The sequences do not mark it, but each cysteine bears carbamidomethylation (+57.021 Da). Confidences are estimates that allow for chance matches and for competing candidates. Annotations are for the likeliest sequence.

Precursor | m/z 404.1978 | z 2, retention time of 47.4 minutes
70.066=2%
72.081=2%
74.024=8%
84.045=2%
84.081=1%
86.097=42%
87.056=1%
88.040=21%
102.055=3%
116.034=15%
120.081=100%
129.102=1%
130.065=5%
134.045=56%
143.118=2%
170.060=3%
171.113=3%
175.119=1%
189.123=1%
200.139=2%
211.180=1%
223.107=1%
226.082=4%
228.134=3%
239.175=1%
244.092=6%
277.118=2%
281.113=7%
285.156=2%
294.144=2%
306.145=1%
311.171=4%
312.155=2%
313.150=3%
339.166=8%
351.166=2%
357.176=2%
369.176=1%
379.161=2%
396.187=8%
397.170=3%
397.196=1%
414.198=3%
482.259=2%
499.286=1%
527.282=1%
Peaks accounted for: 134.045 = y1, 281.113 = y2, 244.092 = b2, 357.176 = b3, 414.198 = b4, 527.282 = b5, 116.034 = y1-H2O, 226.082 = b2-H2O, 339.166 = b3-H2O, 396.187 = b4-H2O, 397.170 = b4-NH3, 102.055 = a1, 499.286 = a5, 143.118 = internal-LG-CO, 171.113 = internal-LG, 200.139 = internal-NL-CO, 228.134 = internal-NL, 285.156 = internal-NLG, 84.045 = immonium E-H2O, 86.097 = immonium L/I, 87.056 = immonium N, 88.040 = immonium D, 120.081 = immonium F
Putative peptide: ENLGLFD (prob. 0.98)
Cleavages seen: 5 of 6
Protein match: Glutaredoxin 1 (grxA, B6EHQ4)
Position in protein: 81-87
Species: Aliivibrio salmonicida

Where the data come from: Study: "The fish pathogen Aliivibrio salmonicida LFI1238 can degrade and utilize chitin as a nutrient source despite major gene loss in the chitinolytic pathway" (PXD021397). Species of origin: Aliivibrio salmonicida LFI1238. The digest was prepared with trypsin. Run on Q Exactive, fragmented with HCD.